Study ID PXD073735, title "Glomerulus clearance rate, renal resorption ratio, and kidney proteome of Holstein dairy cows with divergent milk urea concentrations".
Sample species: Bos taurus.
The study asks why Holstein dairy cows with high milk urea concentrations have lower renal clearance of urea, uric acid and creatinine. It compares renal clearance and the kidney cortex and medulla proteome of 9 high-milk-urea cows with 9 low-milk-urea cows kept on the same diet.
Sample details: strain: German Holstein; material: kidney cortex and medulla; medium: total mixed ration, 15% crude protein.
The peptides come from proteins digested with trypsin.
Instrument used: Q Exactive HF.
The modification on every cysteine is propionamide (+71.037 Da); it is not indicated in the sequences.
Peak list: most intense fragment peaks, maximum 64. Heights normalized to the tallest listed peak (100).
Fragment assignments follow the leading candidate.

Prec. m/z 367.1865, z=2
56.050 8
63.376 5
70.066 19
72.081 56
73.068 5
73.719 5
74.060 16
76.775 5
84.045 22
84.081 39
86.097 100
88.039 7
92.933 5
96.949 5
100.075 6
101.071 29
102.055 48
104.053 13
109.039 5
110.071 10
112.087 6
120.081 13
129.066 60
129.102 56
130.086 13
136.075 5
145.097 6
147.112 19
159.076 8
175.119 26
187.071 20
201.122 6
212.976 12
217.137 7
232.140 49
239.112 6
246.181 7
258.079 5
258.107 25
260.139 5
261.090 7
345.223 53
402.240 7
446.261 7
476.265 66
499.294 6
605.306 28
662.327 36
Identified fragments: [(84.05, "imm. E-H2O"), (86.10, "imm. L/I"), (101.07, "a2"), (102.06, "imm. E"), (104.05, "imm. M"), (112.09, "imm. R-NH3"), (129.07, "b2"), (159.08, "internal-GE-CO"), (175.12, "y1"), (187.07, "internal-GE"), (232.14, "y2"), (258.11, "b3"), (261.09, "internal-EM"), (345.22, "y3"), (476.27, "y4"), (605.31, "y5"), (662.33, "y6")]
Possible identities:
  AGEMLGR - 99%
Elemental formula: C29H52N10O10S
Precursor mass error: -0.6 ppm
Protein: N-acetyl-D-glucosamine kinase (NAGK, Q3SZM9)
Taxon: Bos taurus